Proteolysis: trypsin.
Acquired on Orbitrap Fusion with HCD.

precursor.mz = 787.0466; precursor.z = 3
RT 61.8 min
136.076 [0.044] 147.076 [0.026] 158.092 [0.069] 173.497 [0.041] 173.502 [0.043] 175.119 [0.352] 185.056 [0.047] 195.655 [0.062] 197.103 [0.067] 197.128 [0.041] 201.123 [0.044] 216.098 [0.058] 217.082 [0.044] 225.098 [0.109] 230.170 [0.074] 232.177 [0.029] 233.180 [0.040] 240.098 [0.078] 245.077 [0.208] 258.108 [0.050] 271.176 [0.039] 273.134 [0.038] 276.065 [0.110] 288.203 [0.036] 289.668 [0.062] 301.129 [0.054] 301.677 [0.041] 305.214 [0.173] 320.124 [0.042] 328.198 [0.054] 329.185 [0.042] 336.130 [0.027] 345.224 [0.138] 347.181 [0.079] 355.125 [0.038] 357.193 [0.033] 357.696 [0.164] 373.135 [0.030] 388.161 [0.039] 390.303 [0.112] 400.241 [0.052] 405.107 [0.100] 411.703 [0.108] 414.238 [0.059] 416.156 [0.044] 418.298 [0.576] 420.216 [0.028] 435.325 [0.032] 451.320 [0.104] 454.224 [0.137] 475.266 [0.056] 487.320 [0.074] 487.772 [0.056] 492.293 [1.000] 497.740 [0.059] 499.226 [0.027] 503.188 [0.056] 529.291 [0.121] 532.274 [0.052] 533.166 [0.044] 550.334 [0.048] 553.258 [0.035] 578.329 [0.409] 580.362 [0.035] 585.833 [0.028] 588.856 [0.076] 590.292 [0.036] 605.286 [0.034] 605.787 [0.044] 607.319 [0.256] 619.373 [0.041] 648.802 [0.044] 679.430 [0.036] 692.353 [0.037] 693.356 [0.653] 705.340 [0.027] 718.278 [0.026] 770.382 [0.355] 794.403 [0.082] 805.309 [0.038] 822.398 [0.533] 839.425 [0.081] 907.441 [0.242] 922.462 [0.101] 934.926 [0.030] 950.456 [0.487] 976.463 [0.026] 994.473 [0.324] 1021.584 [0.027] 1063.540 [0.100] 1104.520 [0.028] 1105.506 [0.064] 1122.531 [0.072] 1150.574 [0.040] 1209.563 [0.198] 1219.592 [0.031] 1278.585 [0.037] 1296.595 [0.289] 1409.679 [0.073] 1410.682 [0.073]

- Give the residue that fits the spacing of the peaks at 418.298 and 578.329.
  Peak-to-peak difference 160.031; matches cysteine (C) with carbamidomethylation, residue mass 160.031.

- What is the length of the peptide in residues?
  It contains 17 residues.

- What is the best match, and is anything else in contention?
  {"[TMTpro]-LC[Carbamidomethyl]DEQLSSQSHYDFGLR": "99%"}

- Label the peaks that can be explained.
  136.076 [imm. Y]; 158.092 [y1-NH3]; 175.119 [y1]; 197.103 [int(SH-CO)]; 201.123 [int(LS)]; 216.098 [int(SQ)]; 217.082 [int(DE-CO)]; 225.098 [int(SH)]; 240.098 [int(EQ-H2O)]; 245.077 [int(DE)]; 258.108 [int(EQ)]; 271.176 [y2-NH3]; 273.134 [int(HY-CO)]; 276.065 [int(C[Carbamidomethyl]D)]; 288.203 [y2]; 301.129 [int(HY)]; 305.214 [whole tag]; 320.124 [int(DFG)]; 328.198 [y3-NH3]; 329.185 [int(QLS)]; 345.224 [y3]; 355.125 [int(DEQ-H2O)]; 373.135 [int(DEQ)]; 388.161 [int(SHY)]; 390.303 [a1]; 405.107 [int(C[Carbamidomethyl]DE)]; 416.156 [int(HYD)]; 418.298 [b1]; 454.224 [y7^2]; 475.266 [y4-NH3]; 492.293 [y4]; 497.740 [y8^2]; 503.188 [int(SHYD)]; 533.166 [int(C[Carbamidomethyl]DEQ)]; 550.334 [a2]; 553.258 [y9-NH3^2]; 578.329 [b2]; 590.292 [y5-NH3]; 605.286 [y10^2]; 605.787 [y10^2 iso1]; 607.319 [y5]; 648.802 [y11^2]; 693.356 [b3]; 705.340 [y12^2]; 770.382 [y6]; 794.403 [a4]; 822.398 [b4]; 907.441 [y7]; 922.462 [a5]; 950.456 [b5]; 976.463 [y8-H2O]; 994.473 [y8]; 1063.540 [b6]; 1104.520 [y9-H2O]; 1105.506 [y9-NH3]; 1122.531 [y9]; 1150.574 [b7]; 1209.563 [y10]; 1219.592 [b8-H2O]; 1278.585 [y11-H2O]; 1296.595 [y11]; 1409.679 [y12]; 1410.682 [y12 iso1]

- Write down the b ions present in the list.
  b1, b2, b3, b4, b5, b6 and b7.

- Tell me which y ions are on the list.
  y1, y2, y3, y4, y5, y6, y7, y8, y9, y10, y11 and y12.

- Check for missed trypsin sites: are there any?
  It has none.